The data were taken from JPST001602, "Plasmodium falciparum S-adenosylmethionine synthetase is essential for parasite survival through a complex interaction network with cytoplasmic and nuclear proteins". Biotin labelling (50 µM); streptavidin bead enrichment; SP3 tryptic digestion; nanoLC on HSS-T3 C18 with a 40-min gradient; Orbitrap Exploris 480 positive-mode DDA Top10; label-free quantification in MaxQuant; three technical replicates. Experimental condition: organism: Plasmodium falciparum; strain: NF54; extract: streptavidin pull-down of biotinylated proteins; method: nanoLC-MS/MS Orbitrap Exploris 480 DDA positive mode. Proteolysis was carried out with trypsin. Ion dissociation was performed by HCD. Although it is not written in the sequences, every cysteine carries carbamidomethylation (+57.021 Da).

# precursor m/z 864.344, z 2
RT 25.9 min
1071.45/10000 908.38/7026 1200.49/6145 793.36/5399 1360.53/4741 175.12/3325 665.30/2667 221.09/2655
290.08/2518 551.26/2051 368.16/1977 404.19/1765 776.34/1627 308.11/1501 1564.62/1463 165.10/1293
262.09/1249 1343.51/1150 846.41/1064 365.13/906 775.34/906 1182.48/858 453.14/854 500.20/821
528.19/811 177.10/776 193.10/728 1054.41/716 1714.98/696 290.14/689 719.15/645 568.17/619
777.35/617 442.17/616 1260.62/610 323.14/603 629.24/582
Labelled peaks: 175.12 y1+ +R, 290.14 y2+ +D, 404.19 y3+ +N, 551.26 y4+ +F, 665.30 y5+ +N, 793.36 y6+ +Q, 908.38 y7+ +D, 1071.45 y8+ +Y, 1200.49 y9+ +E, 1360.53 y10+ +C, 1564.62 y12+ +GF, 221.09 b2+ +YG, 368.16 b3+ +F, 528.19 b4+ +C, 775.34 y6-H2O+, 776.34 y6-NH3+, 1182.48 y9-H2O+, 1343.51 y10-NH3+, 193.10 a2+, 500.20 a4+, 262.09 CE-CO internal, 290.08 CE internal, 308.11 FC internal, 453.14 CEY internal
Top candidate: YGFCEYDQNFNDR
Confidence: very high, 99%
PTMs: only the fixed ones
Elemental formula: C75H98N20O26S
Calculated mass: 1726.6682 Da
Intensity explained: 87%